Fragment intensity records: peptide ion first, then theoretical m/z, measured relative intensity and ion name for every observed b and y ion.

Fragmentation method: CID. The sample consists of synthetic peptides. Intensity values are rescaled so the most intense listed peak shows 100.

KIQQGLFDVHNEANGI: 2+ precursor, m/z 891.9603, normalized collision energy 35
303.166; 2 "y3",
370.245; 5 "b3",
374.203; 2 "y4",
427.212; 4 "y8 2+",
498.303; 6 "b4",
503.246; 4 "y5",
515.290; 1 "b9 2+",
555.325; 2 "b5",
558.259; 1 "y10 2+",
583.819; 6 "b10 2+",
617.289; 13 "y6",
640.841; 29 "b11 2+",
643.312; 1 "y12 2+",
668.409; 19 "b6",
705.362; 50 "b12 2+",
707.341; 2 "y13 2+",
740.881; 69 "b13 2+",
754.348; 67 "y7",
771.371; 8 "y14 2+",
797.902; 100 "b14 2+",
815.477; 32 "b7",
826.413; 63 "b15 2+",
827.913; 21 "y15 2+",
853.416; 77 "y8",
930.504; 91 "b8",
968.443; 31 "y9",
1029.573; 48 "b9",
1115.512; 26 "y10",
1166.632; 52 "b10",
1228.596; 8 "y11",
1280.675; 16 "b11",
1285.617; 25 "y12",
1409.717; 7 "b12",
1413.676; 4 "y13",
1480.754; 5 "b13",
1541.734; 2 "y14",
1654.818; 1 "y15"

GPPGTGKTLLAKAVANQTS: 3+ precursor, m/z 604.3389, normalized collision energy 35
207.098; 5 "y2",
252.134; 1 "b3",
298.164; 1 "b7 2+",
309.156; 1 "b4",
335.156; 3 "y3",
405.229; 1 "b9 2+",
410.203; 1 "b5",
445.241; 1 "y9 2+",
449.199; 21 "y4",
461.771; 3 "b10 2+",
467.225; 1 "b6",
497.290; 4 "b11 2+",
520.236; 17 "y5",
561.338; 12 "b12 2+",
595.320; 6 "b7",
596.856; 5 "b13 2+",
608.848; 1 "y12 2+",
619.305; 2 "y6",
646.390; 51 "b14 2+",
681.909; 64 "b15 2+",
690.342; 3 "y7",
696.367; 1 "b8",
701.407; 1 "y14 2+",
738.930; 31 "b16 2+",
780.441; 1 "y16 2+",
802.960; 100 "b17 2+",
809.452; 2 "b9",
818.437; 1 "y8",
828.968; 8 "y17 2+",
853.483; 20 "b18 2+",
877.494; 1 "y18 2+",
889.474; 1 "y9",
922.536; 2 "b10",
993.573; 2 "b11",
1002.558; 1 "y10",
1121.668; 1 "b12"

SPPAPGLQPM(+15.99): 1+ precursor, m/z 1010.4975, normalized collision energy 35
282.145; 1 "b3",
353.182; 1 "b4",
391.165; 2 "y3",
450.235; 1 "b5",
504.249; 1 "y4",
507.256; 1 "b6",
561.270; 1 "y5",
620.340; 9 "b7",
658.323; 91 "y6",
729.360; 4 "y7",
748.399; 100 "b8",
826.413; 27 "y8",
845.452; 4 "b9",
923.466; 6 "y9"

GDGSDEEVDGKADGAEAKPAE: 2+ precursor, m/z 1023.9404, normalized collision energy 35
316.150; 15 "y3",
317.109; 1 "b4",
432.136; 2 "b5",
444.245; 10 "y4",
515.282; 15 "y5",
545.220; 1 "b11 2+",
561.179; 2 "b6",
572.286; 3 "y12 2+",
638.252; 1 "b13 2+",
644.325; 7 "y6",
666.763; 1 "b14 2+",
679.333; 2 "y14 2+",
690.221; 5 "b7",
702.281; 1 "b15 2+",
715.362; 3 "y7",
743.855; 3 "y15 2+",
766.803; 2 "b16 2+",
772.384; 41 "y8",
789.290; 11 "b8",
802.321; 6 "b17 2+",
808.376; 23 "y16 2+",
865.889; 12 "y17 2+",
866.369; 12 "b18 2+",
887.411; 14 "y9",
904.317; 31 "b9",
909.405; 3 "y18 2+",
914.895; 7 "b19 2+",
937.916; 100 "y19 2+",
950.414; 19 "b20 2+",
958.448; 22 "y10",
961.338; 3 "b10",
995.430; 1 "y20 2+",
1086.543; 5 "y11",
1089.433; 11 "b11",
1143.564; 66 "y12",
1160.470; 14 "b12",
1258.591; 30 "y13",
1275.497; 54 "b13",
1332.519; 3 "b14",
1357.659; 12 "y14",
1403.556; 12 "b15",
1486.702; 5 "y15",
1532.598; 24 "b16",
1603.635; 26 "b17",
1615.745; 2 "y16",
1730.771; 2 "y17",
1731.730; 51 "b18",
1817.804; 1 "y18"